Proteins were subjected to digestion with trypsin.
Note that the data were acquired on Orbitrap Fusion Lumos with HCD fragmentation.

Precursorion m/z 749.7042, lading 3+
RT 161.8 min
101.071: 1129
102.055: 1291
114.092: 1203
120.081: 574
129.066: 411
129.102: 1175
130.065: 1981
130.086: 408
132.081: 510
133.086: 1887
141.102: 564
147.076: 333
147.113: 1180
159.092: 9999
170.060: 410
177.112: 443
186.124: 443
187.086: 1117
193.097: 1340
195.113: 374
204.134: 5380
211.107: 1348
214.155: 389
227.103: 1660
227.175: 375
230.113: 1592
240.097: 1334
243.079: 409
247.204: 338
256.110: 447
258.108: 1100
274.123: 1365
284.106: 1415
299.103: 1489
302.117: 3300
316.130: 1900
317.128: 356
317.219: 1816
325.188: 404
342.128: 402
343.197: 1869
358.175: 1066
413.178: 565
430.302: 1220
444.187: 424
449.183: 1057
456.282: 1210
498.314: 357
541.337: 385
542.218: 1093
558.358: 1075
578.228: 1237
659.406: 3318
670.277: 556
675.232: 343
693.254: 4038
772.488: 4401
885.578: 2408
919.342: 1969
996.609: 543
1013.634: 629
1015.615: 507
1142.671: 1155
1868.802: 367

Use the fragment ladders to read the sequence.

Given a precursor m/z of 749.7042 and a charge of 3+, the neutral mass equals 2246.091 Da.

Take water plus a proton (19.018) as the start and read the y series from the C-terminus:
y1 147.113: +128.095 = K
y2 204.134: +57.021 = G
y3 317.219: +113.085 = L/I
y4 430.302: +113.083 = L/I
y5 558.358: +128.056 = Q
y6 659.406: +101.048 = T
y7 772.488: +113.082 = L/I
y8 885.578: +113.090 = L/I
y9 1013.634: +128.056 = Q
y10 1142.671: +129.037 = E
Remainder from the last y ion to MH+: 1104.43 = a gap, not read here

Series: b; read from: N-terminus; start: a proton (1.007):
b2 302.117: +301.110 = tentatively D + W, order unknown
b3 449.183: +147.066 = F
b4 578.228: +129.045 = E
b5 693.254: +115.026 = D
b7 919.342: +226.088 = tentatively E + P, order unknown

The complement of y 1142.671 lies 186.09 from b 919.342: W

So far the sequence reads (301.110 Da)FED(226.088 Da)WEQLLTQLLGK, with masses in place of the unread parts. L = Leu or Ile.

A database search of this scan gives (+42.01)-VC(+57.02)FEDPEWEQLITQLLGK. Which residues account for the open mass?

- (+42.01)-VC(+57.02): calculated 301.110, observed 301.110
- PE: calculated 226.095, observed 226.088
The peptide's calculated mass is 2246.093 Da.

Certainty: 90%
Matched peaks:
101.071	imm(Q)
102.055	imm(E)
114.092	a1
120.081	imm(F)
129.102	y1-H2O
130.086	y1-NH3
147.113	y1
159.092	imm(W)
186.124	y2-H2O
204.134	y2
227.103	int(PE)
227.175	int(LI)
230.113	int(TQ)
240.097	int(EQ-H2O)
258.108	int(EQ)
274.123	a2
284.106	b2-H2O
302.117	b2
316.130	int(EW)
317.219	y3
325.188	int(ITQ-H2O)
342.128	int(EDP)
343.197	int(ITQ)
413.178	int(PEW)
430.302	y4
444.187	int(WEQ)
449.183	b3
456.282	int(QLIT)
498.314	y9-H2O^2+
541.337	y5-NH3
558.358	y5
578.228	b4
659.406	y6
693.254	b5
772.488	y7
885.578	y8
919.342	b7
996.609	y9-NH3
1013.634	y9
1142.671	y10